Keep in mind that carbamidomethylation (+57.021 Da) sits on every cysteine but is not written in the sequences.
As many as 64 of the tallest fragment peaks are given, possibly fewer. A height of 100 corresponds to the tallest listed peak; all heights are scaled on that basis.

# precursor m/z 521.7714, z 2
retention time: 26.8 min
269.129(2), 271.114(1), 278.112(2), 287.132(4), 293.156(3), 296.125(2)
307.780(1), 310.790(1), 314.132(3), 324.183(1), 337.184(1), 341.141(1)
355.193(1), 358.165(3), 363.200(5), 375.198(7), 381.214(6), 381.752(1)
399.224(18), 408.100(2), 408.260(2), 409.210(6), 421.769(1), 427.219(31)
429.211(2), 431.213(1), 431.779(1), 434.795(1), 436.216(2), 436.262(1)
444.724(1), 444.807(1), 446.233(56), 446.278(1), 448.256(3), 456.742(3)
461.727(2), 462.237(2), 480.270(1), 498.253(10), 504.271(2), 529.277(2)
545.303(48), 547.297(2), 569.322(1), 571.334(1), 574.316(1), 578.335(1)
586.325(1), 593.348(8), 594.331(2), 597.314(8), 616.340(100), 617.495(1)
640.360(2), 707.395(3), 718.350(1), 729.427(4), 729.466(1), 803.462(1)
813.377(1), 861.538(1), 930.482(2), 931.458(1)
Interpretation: [-17.0265]-QTTIAVAAER (prob. 0.90)
Chemical formula: C44H75N13O16; Calculated monoisotopic mass: 1041.5455 Da; Explained intensity: 76%; Cleavages seen: 5 of 9; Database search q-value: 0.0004; Species: Caulobacter vibrioides
Fragment matches: 616.340 -> y6; 446.233 -> y4; 545.303 -> y5; 427.219 -> b4; 399.224 -> a4; 498.253 -> b5; 597.314 -> b6; 375.198 -> y3; 409.210 -> b4-18; 729.427 -> y7; 287.132 -> y2-17; 314.132 -> b3; 296.125 -> b3-18; 429.211 -> y4-17

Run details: The sample material stems from Caulobacter vibrioides NA1000. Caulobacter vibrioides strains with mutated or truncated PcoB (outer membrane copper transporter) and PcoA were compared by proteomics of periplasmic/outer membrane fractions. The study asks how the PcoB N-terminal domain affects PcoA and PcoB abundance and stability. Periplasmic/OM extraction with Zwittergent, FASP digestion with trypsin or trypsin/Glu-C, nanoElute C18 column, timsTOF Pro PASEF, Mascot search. Sample details: strain: NA1000; medium: PYE. The digestion used trypsin. Run on timsTOF Pro.